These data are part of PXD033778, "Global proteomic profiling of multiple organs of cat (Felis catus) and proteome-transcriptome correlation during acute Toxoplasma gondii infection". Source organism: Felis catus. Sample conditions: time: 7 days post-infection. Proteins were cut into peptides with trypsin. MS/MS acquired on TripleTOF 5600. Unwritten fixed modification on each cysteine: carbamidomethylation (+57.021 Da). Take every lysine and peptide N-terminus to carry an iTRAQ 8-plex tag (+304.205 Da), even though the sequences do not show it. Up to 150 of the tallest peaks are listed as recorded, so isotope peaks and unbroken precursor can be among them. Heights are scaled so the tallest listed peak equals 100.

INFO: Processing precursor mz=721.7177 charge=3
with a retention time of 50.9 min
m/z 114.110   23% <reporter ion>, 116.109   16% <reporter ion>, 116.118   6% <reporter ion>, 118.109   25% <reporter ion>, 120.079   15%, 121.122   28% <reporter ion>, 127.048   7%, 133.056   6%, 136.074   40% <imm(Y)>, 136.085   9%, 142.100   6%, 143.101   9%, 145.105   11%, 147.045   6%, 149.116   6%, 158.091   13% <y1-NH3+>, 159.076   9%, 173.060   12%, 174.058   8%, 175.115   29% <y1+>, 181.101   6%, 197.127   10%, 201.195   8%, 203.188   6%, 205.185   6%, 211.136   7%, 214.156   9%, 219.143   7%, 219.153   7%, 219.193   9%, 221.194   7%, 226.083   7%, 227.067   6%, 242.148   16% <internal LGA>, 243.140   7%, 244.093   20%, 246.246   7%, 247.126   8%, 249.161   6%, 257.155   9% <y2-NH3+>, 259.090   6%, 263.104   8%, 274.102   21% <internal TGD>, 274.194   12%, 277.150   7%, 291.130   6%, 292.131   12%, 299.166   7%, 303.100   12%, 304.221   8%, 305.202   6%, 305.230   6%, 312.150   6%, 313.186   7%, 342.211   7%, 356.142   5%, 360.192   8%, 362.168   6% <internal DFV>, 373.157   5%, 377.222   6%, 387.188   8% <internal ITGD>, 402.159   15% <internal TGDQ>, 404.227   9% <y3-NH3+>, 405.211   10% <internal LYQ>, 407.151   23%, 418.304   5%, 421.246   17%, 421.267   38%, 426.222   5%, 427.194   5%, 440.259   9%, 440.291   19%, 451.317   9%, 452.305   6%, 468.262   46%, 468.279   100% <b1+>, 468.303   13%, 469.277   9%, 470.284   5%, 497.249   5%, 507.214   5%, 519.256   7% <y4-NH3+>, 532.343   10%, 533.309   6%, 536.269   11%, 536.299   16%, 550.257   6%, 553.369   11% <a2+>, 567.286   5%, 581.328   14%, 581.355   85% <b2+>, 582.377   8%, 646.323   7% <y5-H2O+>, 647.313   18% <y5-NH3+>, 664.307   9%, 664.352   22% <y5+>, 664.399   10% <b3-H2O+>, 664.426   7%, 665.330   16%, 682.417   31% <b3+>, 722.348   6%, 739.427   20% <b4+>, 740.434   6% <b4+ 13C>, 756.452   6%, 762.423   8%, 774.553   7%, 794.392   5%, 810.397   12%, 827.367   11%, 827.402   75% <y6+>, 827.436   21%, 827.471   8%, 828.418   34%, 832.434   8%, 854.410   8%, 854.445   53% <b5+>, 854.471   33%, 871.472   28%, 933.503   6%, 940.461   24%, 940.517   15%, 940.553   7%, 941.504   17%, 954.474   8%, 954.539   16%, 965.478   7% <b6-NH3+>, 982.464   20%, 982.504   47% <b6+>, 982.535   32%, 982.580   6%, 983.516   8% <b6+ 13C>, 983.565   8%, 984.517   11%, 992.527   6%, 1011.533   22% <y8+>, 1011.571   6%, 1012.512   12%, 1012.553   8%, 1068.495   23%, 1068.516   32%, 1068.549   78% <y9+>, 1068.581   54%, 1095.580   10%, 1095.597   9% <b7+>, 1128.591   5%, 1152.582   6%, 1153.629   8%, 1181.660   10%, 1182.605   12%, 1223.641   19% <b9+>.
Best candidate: YITGDQLGALYQDFVR
Probability correct: 99%
PTMs: only the fixed ones | Elemental formula: C92[13C]7H151N24[15N]O29 | Calculated mass: 2162.1315 Da | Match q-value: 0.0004 | Organism: Felis catus | Measured neutral mass: 2162.131 Da